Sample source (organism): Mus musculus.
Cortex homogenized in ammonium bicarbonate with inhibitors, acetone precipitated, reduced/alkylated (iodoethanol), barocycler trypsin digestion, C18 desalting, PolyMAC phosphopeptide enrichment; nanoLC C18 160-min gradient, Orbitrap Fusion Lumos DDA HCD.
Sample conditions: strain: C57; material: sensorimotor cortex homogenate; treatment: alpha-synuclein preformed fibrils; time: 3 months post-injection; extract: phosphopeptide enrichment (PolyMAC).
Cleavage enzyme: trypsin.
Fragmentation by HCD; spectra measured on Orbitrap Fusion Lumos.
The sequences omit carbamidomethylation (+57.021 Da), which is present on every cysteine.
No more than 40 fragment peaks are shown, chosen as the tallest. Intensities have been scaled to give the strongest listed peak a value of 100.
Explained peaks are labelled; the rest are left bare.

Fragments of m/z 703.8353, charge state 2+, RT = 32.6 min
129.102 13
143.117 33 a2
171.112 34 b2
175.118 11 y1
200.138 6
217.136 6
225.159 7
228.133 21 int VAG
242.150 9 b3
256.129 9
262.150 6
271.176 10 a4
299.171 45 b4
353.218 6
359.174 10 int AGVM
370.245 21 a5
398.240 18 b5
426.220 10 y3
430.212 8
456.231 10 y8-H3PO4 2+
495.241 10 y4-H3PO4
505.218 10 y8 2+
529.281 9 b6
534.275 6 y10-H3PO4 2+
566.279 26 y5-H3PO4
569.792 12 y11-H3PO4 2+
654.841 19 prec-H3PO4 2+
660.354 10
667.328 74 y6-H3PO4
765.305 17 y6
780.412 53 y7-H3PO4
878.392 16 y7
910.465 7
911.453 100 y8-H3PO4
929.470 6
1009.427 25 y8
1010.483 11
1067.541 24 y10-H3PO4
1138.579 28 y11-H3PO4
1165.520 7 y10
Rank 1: AVAGVMITAS[Phospho]HNR, very high
Molecular formula: C55H96N19O20PS
Calculated mass: 1405.6537 Da
Cleavages seen: 8 of 12
Protein: Glucose 1,6-bisphosphate synthase (Pgm2l1, Q8CAA7)